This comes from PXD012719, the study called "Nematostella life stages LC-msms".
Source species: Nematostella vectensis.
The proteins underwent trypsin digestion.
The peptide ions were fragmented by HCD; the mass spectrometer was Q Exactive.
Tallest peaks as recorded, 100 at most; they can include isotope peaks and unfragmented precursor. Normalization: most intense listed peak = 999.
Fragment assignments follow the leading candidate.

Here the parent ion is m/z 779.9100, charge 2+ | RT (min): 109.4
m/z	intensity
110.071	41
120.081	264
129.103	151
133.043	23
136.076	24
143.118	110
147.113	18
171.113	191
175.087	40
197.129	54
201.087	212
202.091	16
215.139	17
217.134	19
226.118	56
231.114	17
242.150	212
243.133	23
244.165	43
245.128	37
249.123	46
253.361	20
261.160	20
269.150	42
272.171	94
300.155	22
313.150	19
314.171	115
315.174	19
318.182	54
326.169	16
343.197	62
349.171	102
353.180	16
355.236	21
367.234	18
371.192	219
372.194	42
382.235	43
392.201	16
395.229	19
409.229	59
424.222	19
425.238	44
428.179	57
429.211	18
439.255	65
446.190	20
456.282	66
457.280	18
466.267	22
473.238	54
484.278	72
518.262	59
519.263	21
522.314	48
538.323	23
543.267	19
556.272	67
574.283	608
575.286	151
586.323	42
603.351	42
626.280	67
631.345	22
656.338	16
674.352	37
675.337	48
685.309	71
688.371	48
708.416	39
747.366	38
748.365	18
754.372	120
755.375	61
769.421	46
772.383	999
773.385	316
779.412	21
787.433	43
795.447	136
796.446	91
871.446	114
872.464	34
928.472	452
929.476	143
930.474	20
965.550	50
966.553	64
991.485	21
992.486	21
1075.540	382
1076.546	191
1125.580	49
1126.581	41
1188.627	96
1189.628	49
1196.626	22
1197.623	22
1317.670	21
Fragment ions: immonium F (120.081); y1-H2O (129.103); a2 (143.118); y1 (147.113); b2 (171.113); internal-VP (197.129); internal-AE (201.087); internal-AE M+1 (202.091); internal-EL-CO (215.139); internal-PQ (226.118); b3 (242.150); internal-EL (243.133); internal-LF (261.160); internal-PQS (313.150); internal-LAE (314.171); internal-LAE M+1 (315.174); internal-LFG (318.182); a4 (343.197); y3 (349.171); b4-H2O (353.180); b4 (371.192); b4 M+1 (372.194); internal-VPTP (395.229); internal-PTPQ (424.222); internal-PQSD (428.179); a5 (456.282); b5-H2O (466.267); b5 (484.278); y5-H2O (556.272); y5 (574.283); y5 M+1 (575.286); a6 (603.351); internal-PTPQSD (626.280); b6 (631.345); y6 (675.337); b7 (688.371); y7-H2O (754.372); y7-H2O M+1 (755.375); b8-H2O (769.421); y7 (772.383); y7 M+1 (773.385); b8 (787.433); y8 (871.446); y9 (928.472); y9 M+1 (929.476); y9 M+2 (930.474); y10 (1075.540); y10 M+1 (1076.546); y11 (1188.627); y11 M+1 (1189.628); y12 (1317.670)
Ranking:
1. GLAELFGVPTPQSDK (80%)
2. GIAELFGVPTPQSDK (20%)
Another precursor seems to contribute: GFKGEDLPFFAC[Carbamidomethyl]GISSVIHPR (3+), giving y2 (272.171); y3 (409.229); y4 (522.314); y6 (708.416); b7 (747.366); y7 (795.447); y9 (965.550); b9 (991.485); y10 (1125.580); y11 (1196.626)